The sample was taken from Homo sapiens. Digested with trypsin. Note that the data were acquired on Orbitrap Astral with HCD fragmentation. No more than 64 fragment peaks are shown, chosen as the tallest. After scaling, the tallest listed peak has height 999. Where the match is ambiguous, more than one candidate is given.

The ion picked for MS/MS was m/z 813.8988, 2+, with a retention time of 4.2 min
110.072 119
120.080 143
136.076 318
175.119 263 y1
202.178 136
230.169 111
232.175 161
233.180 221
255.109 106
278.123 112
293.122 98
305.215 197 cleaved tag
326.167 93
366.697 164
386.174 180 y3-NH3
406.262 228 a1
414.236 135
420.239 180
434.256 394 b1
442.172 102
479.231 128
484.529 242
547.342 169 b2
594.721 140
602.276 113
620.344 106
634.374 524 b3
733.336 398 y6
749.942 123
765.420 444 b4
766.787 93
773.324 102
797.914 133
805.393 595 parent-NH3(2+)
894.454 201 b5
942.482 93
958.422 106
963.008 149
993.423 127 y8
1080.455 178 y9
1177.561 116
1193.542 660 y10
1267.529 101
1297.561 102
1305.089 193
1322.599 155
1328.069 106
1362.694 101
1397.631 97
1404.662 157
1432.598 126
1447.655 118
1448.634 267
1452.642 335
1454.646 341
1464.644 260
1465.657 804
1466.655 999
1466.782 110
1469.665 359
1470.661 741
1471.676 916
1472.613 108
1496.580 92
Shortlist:
#1 [TMTpro]-ELSMEC[Carbamidomethyl]GLNNR [0.99]
Mods: a TMTpro tag on the N-terminus and carbamidomethylation on C6
Molecular formula: C59[13C]7H112N18[15N]2O23S2
Theoretical neutral mass: 1625.7826 Da
Precursor mass error: +0.3 ppm
Intensity explained: 30%
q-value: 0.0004
Source protein: Tuberin (TSC2, P49815)
Measured neutral mass: 1625.783 Da
Residues the ladder does not order: C6-N10